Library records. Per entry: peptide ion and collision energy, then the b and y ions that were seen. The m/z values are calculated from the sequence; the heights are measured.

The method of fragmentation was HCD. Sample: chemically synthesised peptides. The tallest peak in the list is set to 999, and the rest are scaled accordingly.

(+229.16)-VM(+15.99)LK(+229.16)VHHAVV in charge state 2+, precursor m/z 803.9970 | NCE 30
329.239; 140 <b1>
425.251; 230 <y4>
476.274; 30 <b2>
523.346; 40 <b5 2+>
562.310; 100 <y5>
589.358; 10 <b3>
591.875; 240 <b6 2+>
639.881; 10 <y9 2+>
660.405; 759 <b7 2+>
661.378; 40 <y6>
695.923; 999 <b8 2+>
745.458; 969 <b9 2+>
946.616; 40 <b4>
1018.636; 40 <y7>
1045.684; 70 <b5>
1131.720; 20 <y8>
1182.743; 110 <b6>
1278.755; 40 <y9>

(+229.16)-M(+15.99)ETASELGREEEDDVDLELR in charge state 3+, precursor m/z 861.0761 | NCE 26
175.119; 220 <y1>
288.203; 829 <y2>
377.206; 60 <b1>
417.246; 30 <y3>
506.248; 60 <b2>
530.330; 909 <y4>
645.357; 50 <y5>
675.332; 50 <b10 2+>
678.333; 50 <b4>
739.853; 150 <b11 2+>
744.425; 400 <y6>
844.410; 509 <y14 2+>
859.452; 380 <y7>
894.408; 230 <b6>
919.402; 579 <b14 2+>
952.448; 40 <y16 2+>
968.936; 50 <b15 2+>
987.966; 110 <y17 2+>
1007.492; 40 <b7>
1026.449; 999 <b16 2+>
1038.490; 120 <y18 2+>
1082.991; 90 <b17 2+>
1103.011; 130 <y19 2+>
1103.521; 220 <y9>
1147.513; 679 <b18 2+>
1204.055; 130 <b19 2+>
1232.564; 60 <y10>

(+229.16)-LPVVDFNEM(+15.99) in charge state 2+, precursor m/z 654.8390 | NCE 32
166.053; 340 <y1>
295.096; 80 <y2>
343.254; 340 <b1>
409.139; 50 <y3>
440.307; 40 <b2>
539.375; 420 <b3>
556.207; 10 <y4>
638.444; 420 <b4>
753.471; 999 <b5>
900.539; 330 <b6>
1014.582; 310 <b7>
1143.625; 220 <b8>

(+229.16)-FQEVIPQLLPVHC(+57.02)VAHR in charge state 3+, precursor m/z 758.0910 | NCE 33
175.119; 150 <y1>
312.178; 40 <y2>
377.239; 80 <b1>
383.215; 60 <y3>
390.190; 230 <y6 2+>
439.724; 30 <y7 2+>
482.283; 70 <y4>
488.251; 130 <y8 2+>
505.297; 110 <b2>
544.793; 30 <y9 2+>
634.340; 639 <b3>
642.314; 180 <y5>
713.890; 30 <y12 2+>
733.408; 909 <b4>
779.373; 180 <y6>
846.492; 999 <b5>
878.441; 70 <y7>
884.488; 40 <y15 2+>
943.545; 10 <b6>
975.494; 869 <y8>
1071.604; 170 <b7>
1088.578; 120 <y9>
1184.688; 50 <b8>
1201.662; 60 <y10>
1297.772; 20 <b9>
1329.721; 20 <y11>
1426.774; 90 <y12>

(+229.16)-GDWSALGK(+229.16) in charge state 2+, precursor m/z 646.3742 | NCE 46
287.192; 150 <b1>
376.276; 130 <y1>
402.219; 999 <b2>
433.297; 310 <y2>
546.381; 140 <y3>
588.298; 210 <b3>
617.418; 100 <y4>
675.330; 410 <b4>
704.450; 80 <y5>
746.367; 220 <b5>
859.451; 40 <b6>
890.530; 40 <y6>
916.473; 20 <b7>

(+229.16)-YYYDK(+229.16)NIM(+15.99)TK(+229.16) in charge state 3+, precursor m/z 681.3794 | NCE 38
376.276; 999 <y1>
393.234; 745 <b1>
477.323; 492 <y2>
556.297; 388 <b2>
596.326; 239 <b5 2+>
604.875; 313 <y6 2+>
624.359; 149 <y3>
653.348; 850 <b6 2+>
662.389; 45 <y7 2+>
709.890; 403 <b7 2+>
719.360; 179 <b3>
743.921; 60 <y8 2+>
783.407; 60 <b8 2+>
825.452; 119 <y9 2+>
833.931; 45 <b9 2+>
834.387; 895 <b4>
1305.688; 30 <b6>
1666.855; 60 <b9>

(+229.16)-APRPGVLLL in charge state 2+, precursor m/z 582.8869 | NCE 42
132.102; 170 <y1>
245.186; 529 <y2>
301.207; 999 <b1>
326.211; 30 <b4 2+>
354.721; 290 <b5 2+>
358.270; 20 <y3>
384.261; 10 <y7 2+>
404.256; 470 <b6 2+>
460.798; 749 <b7 2+>
517.340; 270 <b8 2+>
554.361; 100 <b3>
611.413; 180 <y6>
708.435; 40 <b5>
767.514; 20 <y7>
807.504; 120 <b6>
864.567; 390 <y8>
920.588; 110 <b7>
1033.672; 10 <b8>

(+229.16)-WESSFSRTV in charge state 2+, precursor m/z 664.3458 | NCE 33
118.086; 50 <y1>
219.134; 370 <y2>
375.235; 50 <y3>
416.250; 390 <b1>
462.267; 60 <y4>
545.292; 559 <b2>
555.282; 999 <b7 2+>
605.806; 220 <b8 2+>
632.324; 160 <b3>
696.367; 120 <y6>
719.356; 330 <b4>
783.400; 519 <y7>
866.425; 330 <b5>
912.442; 380 <y8>
953.457; 260 <b6>

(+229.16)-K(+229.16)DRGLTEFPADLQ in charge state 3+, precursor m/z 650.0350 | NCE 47
147.076; 999 <y1>
260.160; 133 <y2>
294.218; 13 <b1 2+>
351.731; 160 <b2 2+>
429.782; 80 <b3 2+>
458.292; 40 <b4 2+>
514.834; 40 <b5 2+>
565.358; 93 <b6 2+>
587.428; 40 <b1>
629.880; 639 <b7 2+>
702.455; 133 <b2>
703.414; 107 <b8 2+>
751.940; 53 <b9 2+>
787.459; 13 <b10 2+>
844.972; 53 <b11 2+>
1258.752; 40 <b7>